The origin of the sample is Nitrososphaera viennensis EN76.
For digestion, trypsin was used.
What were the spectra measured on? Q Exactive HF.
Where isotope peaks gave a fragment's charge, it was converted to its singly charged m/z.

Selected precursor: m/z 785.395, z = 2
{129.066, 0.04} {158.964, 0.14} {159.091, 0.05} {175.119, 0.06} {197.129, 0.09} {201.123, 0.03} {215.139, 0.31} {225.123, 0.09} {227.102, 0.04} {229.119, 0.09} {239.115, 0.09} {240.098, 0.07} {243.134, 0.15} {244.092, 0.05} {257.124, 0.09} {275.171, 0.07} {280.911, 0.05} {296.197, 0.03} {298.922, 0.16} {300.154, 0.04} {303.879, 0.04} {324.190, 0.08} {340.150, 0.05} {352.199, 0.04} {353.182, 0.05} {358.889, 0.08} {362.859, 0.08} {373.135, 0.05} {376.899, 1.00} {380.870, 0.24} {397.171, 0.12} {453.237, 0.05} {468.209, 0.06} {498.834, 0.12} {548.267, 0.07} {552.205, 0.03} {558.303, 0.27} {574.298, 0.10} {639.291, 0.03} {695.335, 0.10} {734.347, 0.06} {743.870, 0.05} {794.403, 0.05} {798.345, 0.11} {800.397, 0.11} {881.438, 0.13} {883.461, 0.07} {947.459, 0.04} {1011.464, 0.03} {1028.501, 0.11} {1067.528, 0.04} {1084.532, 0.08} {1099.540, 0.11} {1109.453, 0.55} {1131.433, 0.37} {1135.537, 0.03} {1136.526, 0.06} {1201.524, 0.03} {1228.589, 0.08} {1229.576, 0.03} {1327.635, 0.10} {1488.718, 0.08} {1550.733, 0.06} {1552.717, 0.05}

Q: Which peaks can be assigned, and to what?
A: a2 = 215.139; b2-H2O = 225.123; b2 = 243.134; y2 = 275.171; internal-VEA = 300.154; b3-H2O = 324.190; b4-H2O = 453.237; y5 = 548.267; y6 = 695.335; y7 = 794.403; y8 = 881.438; y9 = 1028.501; y10 = 1099.540; y11 = 1228.589

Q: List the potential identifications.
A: ELVEAFSVFSGEQK
How sure: 99%
Other candidates: nothing close